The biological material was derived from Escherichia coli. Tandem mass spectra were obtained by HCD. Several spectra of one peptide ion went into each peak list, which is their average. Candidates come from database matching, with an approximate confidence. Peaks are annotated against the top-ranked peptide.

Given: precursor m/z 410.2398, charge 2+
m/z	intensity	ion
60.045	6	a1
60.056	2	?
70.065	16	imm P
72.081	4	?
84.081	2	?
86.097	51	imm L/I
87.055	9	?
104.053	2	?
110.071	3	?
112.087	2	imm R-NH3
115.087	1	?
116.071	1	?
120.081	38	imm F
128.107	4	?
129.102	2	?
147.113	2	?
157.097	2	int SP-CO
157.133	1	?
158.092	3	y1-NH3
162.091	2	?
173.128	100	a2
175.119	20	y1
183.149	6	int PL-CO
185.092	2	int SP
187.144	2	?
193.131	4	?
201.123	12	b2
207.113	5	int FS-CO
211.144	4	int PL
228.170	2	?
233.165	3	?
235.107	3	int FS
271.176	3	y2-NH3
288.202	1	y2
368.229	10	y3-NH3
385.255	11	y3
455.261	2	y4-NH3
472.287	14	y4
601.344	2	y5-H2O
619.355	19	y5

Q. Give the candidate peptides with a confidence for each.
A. SLFSPLR, probability 99%

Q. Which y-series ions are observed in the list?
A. y1, y2, y3, y4 and y5.

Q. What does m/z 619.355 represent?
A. m/z: 619.355 | Ion: y5 | Description: the last 5 residues (FSPLR), charge 1+